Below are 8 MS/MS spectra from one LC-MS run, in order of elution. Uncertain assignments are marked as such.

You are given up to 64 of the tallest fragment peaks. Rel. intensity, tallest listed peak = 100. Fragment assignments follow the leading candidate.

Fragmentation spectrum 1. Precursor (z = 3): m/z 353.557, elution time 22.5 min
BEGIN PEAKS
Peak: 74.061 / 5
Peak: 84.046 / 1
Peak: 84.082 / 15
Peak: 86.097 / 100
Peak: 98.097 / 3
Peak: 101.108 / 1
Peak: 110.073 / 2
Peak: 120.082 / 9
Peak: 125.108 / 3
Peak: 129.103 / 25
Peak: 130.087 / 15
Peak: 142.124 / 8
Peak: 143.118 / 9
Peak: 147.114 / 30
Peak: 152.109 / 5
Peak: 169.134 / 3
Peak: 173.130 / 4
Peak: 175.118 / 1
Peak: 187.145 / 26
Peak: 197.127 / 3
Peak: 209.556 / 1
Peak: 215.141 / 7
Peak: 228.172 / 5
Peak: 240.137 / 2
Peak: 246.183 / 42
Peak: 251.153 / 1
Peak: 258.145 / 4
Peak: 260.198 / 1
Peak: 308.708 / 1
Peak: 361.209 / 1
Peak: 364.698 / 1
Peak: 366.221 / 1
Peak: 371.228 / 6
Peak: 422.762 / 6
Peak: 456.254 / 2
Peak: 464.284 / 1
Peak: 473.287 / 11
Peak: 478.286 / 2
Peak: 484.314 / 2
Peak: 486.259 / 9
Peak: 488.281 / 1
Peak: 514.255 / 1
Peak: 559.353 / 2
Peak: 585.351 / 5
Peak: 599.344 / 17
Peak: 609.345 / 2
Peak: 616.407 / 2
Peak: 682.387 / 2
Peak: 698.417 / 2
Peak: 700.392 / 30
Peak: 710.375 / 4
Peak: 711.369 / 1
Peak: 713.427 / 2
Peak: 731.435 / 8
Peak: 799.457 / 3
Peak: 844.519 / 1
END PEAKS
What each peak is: y1 +K = 147.114 | y1++ = 74.061 | y2 +V = 246.183 | y3 +D = 361.209 | y5 +K[+14.0157]L = 616.407 | y5++ = 308.708 | y6 +D = 731.435 | y6++ = 366.221 | y7 +L = 844.519 | y7++ = 422.762 | y8++ +T = 473.287 | b2 +LT = 215.141 | y1-H2O = 129.103 | y1-NH3 = 130.087 | y2-H2O = 228.172 | y6-H2O = 713.427 | y8-H2O++ = 464.284 | b2-H2O = 197.127 | a2 = 187.145 | int(DK[+14.0157]) = 258.145 | int(LDK[+14.0157]) = 371.228 | int(LDK[+14.0157]L) = 484.314 | int(DK[+14.0157]LD) = 486.259 | K-NH3 immonium = 84.082 | L/I immonium = 86.097 | K immonium = 101.108
Match: LTLDK[+14.0157]LDVK
Estimated confidence: 85%
Mods: methylation on K5; Observed mass: 1057.649 Da; Residues the ladder does not order: K5-L6

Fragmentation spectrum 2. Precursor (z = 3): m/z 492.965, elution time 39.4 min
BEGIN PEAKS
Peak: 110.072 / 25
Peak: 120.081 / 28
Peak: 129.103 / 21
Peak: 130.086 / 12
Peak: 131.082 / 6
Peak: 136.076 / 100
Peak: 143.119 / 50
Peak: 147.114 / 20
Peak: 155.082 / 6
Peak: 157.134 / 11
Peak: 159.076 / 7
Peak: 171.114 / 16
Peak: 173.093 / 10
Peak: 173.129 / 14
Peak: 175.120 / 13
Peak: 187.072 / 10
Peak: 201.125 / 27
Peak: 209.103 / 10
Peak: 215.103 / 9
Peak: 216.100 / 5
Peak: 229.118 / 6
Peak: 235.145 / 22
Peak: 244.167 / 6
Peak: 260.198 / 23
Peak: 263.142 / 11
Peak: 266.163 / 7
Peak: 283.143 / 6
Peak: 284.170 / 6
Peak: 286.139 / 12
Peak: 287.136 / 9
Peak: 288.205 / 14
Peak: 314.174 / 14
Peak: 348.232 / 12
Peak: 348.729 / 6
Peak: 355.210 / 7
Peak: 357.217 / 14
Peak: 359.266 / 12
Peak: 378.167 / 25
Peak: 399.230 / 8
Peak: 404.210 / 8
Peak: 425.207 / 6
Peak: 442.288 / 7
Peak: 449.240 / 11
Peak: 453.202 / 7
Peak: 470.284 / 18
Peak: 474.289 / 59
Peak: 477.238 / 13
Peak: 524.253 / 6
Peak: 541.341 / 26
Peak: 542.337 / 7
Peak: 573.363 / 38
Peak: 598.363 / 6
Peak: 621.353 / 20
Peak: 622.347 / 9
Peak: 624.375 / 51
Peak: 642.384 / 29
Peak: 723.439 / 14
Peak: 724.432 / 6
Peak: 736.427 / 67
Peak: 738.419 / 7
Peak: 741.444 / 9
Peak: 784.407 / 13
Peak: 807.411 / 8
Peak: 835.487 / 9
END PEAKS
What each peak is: y1 +K = 147.114 | y2 +L = 260.198 | y3 +V = 359.266 | y4 +D = 474.289 | y5 +V = 573.363 | y6 +Y = 736.427 | y7 +V = 835.487 | b3 +VK[+14.0157]D = 357.217 | b5 +LA = 541.341 | b6 +T = 642.384 | b7 +V = 741.444 | y1-H2O = 129.103 | y1-NH3 = 130.086 | b6-H2O = 624.375 | b7-H2O = 723.439 | b7-NH3 = 724.432 | int(AT-H2O) = 155.082 | int(AT) = 173.093 | int(TV-CO) = 173.129 | int(TV) = 201.125 | int(VD) = 215.103 | int(DL) = 229.118 | int(VY-CO) = 235.145 | int(VY) = 263.142 | int(VDV) = 314.174 | int(YVD) = 378.167 | int(VYVD) = 477.238 | Y immonium = 136.076
Match: VK[+14.0157]DLATVYVDVLK
Estimated confidence: 70%
Alternatives: VKD[+14.0157]LATVYVDVLK (20%)
Observed mass: 1475.873 Da

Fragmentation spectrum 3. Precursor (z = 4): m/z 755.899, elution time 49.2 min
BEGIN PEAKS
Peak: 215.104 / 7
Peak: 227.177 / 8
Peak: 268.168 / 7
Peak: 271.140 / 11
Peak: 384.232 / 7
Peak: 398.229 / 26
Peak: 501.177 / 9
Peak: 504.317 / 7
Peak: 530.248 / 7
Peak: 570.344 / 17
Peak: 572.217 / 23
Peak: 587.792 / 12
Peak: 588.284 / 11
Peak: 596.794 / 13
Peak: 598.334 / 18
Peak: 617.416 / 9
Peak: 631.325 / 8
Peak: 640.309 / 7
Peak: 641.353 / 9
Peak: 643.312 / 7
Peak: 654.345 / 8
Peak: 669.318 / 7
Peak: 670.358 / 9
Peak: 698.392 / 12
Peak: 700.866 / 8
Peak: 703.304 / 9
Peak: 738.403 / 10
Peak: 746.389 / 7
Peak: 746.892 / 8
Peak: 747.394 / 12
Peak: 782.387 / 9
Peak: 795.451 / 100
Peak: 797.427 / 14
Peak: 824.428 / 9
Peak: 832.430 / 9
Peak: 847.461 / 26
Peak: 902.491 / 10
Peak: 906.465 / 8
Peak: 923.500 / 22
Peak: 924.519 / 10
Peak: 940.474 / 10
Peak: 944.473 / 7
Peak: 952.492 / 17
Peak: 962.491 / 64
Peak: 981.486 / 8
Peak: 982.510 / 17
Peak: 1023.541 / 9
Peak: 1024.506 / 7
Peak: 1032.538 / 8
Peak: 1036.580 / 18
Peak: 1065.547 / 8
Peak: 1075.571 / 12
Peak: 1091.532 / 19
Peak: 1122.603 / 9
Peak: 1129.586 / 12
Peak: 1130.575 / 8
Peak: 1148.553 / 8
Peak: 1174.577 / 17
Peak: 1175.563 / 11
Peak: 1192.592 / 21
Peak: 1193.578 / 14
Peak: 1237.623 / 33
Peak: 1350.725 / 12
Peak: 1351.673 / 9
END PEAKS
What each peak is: b2 +DV = 215.104 | b5 +NLR = 598.334 | b7 +PE = 824.428 | b8 +Q = 952.492 | b10 +LG = 1122.603 | b11 +D = 1237.623 | b12 +I = 1350.725 | b17++ = 940.474 | y15-NH3++ = 747.394 | b21-NH3++ = 1129.586
Match: DVNLRPEQLGDIC[+57.0215]VGNVLQPGAGAIM[+57.0215]AR
Estimated confidence: 35%
Observed mass: 3019.567 Da

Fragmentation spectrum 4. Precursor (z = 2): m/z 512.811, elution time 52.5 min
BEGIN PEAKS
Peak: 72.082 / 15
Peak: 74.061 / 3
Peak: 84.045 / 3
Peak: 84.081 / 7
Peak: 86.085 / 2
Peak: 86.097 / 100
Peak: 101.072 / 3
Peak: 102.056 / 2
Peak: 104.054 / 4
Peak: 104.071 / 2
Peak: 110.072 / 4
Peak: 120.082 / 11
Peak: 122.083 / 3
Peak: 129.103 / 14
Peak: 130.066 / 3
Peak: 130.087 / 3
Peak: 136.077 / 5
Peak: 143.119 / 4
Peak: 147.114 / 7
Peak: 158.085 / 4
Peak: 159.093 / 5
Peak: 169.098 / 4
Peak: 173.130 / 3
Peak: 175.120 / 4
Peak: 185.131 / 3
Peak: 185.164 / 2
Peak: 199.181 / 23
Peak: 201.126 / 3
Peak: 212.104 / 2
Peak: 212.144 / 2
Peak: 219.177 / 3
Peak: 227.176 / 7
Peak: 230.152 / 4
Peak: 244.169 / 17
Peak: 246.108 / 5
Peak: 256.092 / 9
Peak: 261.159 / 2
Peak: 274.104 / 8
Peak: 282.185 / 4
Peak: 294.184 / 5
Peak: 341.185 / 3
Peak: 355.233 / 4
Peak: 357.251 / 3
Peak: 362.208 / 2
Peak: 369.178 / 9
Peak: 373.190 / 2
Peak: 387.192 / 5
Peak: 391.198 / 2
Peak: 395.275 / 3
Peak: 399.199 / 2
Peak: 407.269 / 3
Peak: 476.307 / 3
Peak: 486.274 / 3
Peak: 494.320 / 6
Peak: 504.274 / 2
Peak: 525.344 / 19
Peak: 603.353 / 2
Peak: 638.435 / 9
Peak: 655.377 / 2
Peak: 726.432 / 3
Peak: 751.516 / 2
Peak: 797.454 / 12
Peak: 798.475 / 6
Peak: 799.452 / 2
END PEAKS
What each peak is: y1 +K = 147.114 | y2 +P = 244.169 | y3 +L = 357.251 | y5 +PA = 525.344 | y6 +L = 638.435 | y7 +L = 751.516 | b3 +[+27.9949]-TGS = 274.104 | b4 +L = 387.192 | y1-H2O = 129.103 | y1-NH3 = 130.087 | b3-H2O = 256.092 | b4-H2O = 369.178 | a1 = 102.056 | a3 = 246.108 | int(PA) = 169.098 | int(SL-CO) = 173.130 | int(AL) = 185.131 | int(LL-CO) = 199.181 | int(SL) = 201.126 | int(LL) = 227.176 | int(LPA) = 282.185 | T immonium = 74.061 | K-NH3 immonium = 84.081 | L/I immonium = 86.097
Match: [+27.9949]-TGSLLPALPK
Estimated confidence: 85%
Mods: formylation on the N-terminus; Observed mass: 1023.607 Da; Residues the ladder does not order: T1-S3, P6-A7

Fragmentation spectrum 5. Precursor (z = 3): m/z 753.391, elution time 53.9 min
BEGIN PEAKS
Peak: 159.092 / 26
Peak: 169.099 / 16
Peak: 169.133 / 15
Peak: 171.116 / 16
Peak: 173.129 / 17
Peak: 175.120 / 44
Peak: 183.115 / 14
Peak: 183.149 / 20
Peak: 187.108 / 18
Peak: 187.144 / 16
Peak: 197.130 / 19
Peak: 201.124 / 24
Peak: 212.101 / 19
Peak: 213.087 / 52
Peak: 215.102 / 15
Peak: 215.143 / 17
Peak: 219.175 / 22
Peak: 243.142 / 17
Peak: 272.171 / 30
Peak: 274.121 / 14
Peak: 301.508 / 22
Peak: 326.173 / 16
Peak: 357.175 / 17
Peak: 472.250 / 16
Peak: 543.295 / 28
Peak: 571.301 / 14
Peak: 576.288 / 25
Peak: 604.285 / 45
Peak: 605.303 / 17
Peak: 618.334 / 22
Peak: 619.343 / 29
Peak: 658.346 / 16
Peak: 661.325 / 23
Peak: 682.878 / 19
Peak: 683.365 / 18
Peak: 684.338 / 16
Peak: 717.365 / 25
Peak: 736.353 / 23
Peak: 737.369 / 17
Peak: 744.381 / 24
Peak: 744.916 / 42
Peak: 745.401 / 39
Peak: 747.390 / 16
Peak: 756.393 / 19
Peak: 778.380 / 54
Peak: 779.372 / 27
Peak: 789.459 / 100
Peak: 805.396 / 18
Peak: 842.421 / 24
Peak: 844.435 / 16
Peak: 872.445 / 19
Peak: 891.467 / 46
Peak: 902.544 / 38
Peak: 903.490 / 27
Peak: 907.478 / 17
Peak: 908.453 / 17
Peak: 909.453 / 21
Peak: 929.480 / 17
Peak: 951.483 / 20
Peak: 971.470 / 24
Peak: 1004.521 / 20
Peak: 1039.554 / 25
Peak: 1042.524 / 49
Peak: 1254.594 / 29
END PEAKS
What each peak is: y5 = 618.334 | y6 +C[+57.0215] = 778.380 | y7 +L = 891.467 | y14++ = 844.435 | y16+++ +WV = 658.346 | b2 +GL = 171.116 | b8 = 971.470 | b9 +A = 1042.524 | b11 +PD = 1254.594 | b12++ +I = 684.338 | precursor-H2O+++ = 747.390 | W immonium = 159.092
Match: GLDWVK[+14.0157]EEAPDILC[+57.0215]LQETK
Estimated confidence: 20%
Alternatives: GLDWVKEE[+14.0157]APDILC[+57.0215]LQETK (10%); GLDWVKE[+14.0157]EAPDILC[+57.0215]LQETK (10%)
Observed mass: 2257.151 Da

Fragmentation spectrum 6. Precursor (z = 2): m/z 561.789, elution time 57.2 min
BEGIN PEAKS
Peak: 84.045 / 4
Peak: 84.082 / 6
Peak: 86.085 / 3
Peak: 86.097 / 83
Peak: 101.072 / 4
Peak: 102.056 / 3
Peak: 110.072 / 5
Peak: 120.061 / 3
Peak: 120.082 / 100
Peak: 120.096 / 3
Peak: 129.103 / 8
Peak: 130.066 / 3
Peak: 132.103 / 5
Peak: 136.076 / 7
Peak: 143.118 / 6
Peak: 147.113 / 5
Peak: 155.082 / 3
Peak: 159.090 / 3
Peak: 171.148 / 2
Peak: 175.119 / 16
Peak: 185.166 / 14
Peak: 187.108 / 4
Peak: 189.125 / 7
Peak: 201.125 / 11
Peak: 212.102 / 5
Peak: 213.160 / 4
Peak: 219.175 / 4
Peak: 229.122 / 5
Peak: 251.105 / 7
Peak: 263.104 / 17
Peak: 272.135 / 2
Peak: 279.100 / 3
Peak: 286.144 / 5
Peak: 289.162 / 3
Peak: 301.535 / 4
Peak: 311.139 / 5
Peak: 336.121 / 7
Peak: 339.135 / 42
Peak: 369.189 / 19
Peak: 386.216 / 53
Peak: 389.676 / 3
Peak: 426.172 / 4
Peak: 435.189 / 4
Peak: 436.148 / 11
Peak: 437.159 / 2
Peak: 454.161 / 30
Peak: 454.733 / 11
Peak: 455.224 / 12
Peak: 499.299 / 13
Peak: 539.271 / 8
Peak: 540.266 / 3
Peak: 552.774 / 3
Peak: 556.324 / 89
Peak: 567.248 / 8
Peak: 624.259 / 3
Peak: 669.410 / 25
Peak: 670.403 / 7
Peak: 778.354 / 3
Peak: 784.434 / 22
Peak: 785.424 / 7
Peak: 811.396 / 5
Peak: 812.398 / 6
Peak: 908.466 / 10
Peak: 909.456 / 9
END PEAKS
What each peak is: y1 +R = 175.119 | y2 +N = 289.162 | y3 +P = 386.216 | y4 +L = 499.299 | y5 +G = 556.324 | y6 +L = 669.410 | y7 +D = 784.434 | b2 +[+27.9949]-YF = 339.135 | b3 +D = 454.161 | b4 +L = 567.248 | b5 +G = 624.259 | y2-NH3 = 272.135 | y3-NH3 = 369.189 | b3-H2O = 436.148 | a2 = 311.139 | a3 = 426.172 | precursor-H2O++ = 552.774 | int(PN) = 212.102 | int(FD) = 263.104 | L/I immonium = 86.097 | F immonium = 120.082 | Y immonium = 136.076
Match: [+27.9949]-YFDLGLPNR
Estimated confidence: 85%
Mods: formylation on the N-terminus; Observed mass: 1121.563 Da; Residues the ladder does not order: Y1-F2

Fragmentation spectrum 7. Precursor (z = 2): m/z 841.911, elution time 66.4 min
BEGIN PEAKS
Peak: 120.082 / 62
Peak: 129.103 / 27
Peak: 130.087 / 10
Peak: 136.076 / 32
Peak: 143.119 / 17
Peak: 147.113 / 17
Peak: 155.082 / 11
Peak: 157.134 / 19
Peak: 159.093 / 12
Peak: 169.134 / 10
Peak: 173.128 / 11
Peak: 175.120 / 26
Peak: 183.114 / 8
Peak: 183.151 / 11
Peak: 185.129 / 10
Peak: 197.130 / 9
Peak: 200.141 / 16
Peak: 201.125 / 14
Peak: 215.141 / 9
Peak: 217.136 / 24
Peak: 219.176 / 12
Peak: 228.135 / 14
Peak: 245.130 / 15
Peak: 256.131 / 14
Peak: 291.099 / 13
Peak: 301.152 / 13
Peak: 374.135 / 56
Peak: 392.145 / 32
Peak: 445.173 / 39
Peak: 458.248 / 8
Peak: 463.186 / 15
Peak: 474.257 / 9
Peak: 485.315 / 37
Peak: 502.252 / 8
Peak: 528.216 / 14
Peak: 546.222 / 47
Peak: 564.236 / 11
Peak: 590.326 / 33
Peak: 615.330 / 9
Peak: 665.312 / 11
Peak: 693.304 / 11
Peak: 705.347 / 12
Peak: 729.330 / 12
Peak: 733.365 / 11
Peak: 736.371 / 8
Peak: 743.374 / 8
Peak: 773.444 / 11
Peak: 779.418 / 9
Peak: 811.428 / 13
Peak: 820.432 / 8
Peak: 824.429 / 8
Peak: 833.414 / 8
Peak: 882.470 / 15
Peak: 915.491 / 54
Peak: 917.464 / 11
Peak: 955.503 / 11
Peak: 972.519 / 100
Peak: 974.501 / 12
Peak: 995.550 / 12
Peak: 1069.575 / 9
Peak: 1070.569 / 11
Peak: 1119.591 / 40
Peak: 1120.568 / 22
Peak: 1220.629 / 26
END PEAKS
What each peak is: y1 +R = 175.120 | y5 = 590.326 | y6 +D = 705.347 | y8 +PL = 915.491 | y8++ = 458.248 | y9 +G = 972.519 | y10 +F = 1119.591 | y11 +T = 1220.629 | b2 +[+27.9949]-DF = 291.099 | b3 +T = 392.145 | b4 +A = 463.186 | b5 +T = 564.236 | y9-NH3 = 955.503 | b3-H2O = 374.135 | b4-H2O = 445.173 | b5-H2O = 546.222 | int(GP) = 155.082 | int(SL-CO) = 173.128 | int(SL-H2O) = 183.114 | int(LN-CO) = 200.141 | int(SL) = 201.125 | int(LN) = 228.135 | F immonium = 120.082
Match: [+27.9949]-DFTATFGPLDSLNTR
Estimated confidence: 90%
Mods: formylation on the N-terminus; Observed mass: 1681.807 Da; Residues the ladder does not order: D1-F2, P8-L9, S11-T14

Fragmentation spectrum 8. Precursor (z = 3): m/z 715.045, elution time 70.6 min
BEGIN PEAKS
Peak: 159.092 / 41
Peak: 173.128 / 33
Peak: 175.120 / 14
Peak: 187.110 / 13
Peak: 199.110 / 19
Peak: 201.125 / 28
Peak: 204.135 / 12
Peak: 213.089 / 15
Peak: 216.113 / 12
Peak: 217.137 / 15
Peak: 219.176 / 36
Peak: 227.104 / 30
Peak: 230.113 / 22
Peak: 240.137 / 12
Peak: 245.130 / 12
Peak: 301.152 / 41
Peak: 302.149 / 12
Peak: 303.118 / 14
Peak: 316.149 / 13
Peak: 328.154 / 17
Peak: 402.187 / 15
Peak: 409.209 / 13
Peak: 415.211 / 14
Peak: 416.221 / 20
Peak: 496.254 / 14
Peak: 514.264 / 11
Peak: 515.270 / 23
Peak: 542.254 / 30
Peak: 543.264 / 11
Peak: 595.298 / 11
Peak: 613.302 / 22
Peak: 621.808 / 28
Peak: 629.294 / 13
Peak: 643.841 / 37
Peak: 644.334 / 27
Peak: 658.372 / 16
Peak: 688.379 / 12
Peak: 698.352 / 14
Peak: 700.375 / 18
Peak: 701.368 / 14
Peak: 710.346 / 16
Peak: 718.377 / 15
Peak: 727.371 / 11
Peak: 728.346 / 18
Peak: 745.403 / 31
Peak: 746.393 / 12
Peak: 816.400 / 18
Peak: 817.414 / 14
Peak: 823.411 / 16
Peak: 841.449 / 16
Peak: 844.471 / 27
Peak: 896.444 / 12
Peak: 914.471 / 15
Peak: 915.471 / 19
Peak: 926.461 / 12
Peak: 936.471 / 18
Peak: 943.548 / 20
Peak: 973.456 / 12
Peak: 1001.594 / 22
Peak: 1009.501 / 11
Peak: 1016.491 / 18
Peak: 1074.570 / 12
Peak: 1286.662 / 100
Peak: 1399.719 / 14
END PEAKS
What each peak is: y2 +GK = 204.135 | y5 +H[+57.0215]LF = 658.372 | y6 +S = 745.403 | y7 +V = 844.471 | y8 +V = 943.548 | y9 +M = 1074.570 | y10++ +D = 595.298 | y11 +P = 1286.662 | y11++ = 643.841 | y12++ +L = 700.375 | b2 +IS = 201.125 | y2-NH3 = 187.110 | y13-NH3++ = 727.371 | y15-H2O++ = 841.449 | b3-H2O = 240.137 | a2 = 173.128 | int(TQA) = 301.152 | W immonium = 159.092
Match: ISGWTQALPDMVVSH[+57.0215]LFGK
Estimated confidence: 70%
Observed mass: 2142.113 Da

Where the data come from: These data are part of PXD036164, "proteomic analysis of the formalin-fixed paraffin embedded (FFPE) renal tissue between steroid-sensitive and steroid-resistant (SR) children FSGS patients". Sample source (organism): Homo sapiens. Sample details: material: kidney biopsy, formalin-fixed paraffin-embedded; clinical group: focal segmental glomerulosclerosis (children). The peptides come from proteins digested with trypsin. Instrument: Q Exactive HF; fragmentation: HCD.